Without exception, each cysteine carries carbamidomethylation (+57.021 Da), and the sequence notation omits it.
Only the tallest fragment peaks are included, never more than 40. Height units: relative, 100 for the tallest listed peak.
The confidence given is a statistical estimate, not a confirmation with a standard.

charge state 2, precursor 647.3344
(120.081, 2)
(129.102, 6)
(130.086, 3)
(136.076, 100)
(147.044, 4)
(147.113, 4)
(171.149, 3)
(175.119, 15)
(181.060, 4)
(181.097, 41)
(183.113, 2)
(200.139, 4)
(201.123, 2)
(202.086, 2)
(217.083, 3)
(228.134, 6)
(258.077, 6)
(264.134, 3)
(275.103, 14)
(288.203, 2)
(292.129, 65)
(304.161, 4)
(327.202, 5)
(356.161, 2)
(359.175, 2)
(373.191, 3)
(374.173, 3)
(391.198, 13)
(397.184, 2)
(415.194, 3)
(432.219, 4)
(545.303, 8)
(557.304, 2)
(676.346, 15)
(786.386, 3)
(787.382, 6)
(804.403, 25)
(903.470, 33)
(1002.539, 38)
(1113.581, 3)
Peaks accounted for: 175.119 y1 +R, 304.161 y2 +E, 432.219 y3 +Q, 545.303 y4 +L, 676.346 y5 +M, 804.403 y6 +Q, 903.470 y7 +V, 1002.539 y8 +V, 292.129 b2 +YQ, 391.198 b3 +V, 415.194 y3-NH3, 786.386 y6-H2O, 787.382 y6-NH3, 1113.581 y9-NH3, 275.103 b2-NH3, 373.191 b3-H2O, 374.173 b3-NH3, 264.134 a2, 200.139 internal QV-CO, 228.134 internal QV, 327.202 internal QVV, 359.175 internal VQM, 136.076 immonium Y
Suggested sequence: YQVVQMLQER
P(correct): 0.99
Mods: none
Explained intensity: 80%
Cleavages seen: 8 of 9
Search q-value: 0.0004
Precursor neutral mass: 1292.654 Da

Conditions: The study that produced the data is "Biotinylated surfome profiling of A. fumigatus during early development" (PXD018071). Sample from Aspergillus fumigatus CEA10. Conditions of this sample: strain: CEA10; extract: SDS buffer extract. The proteins had been digested by trypsin. Data acquired on Q Exactive HF.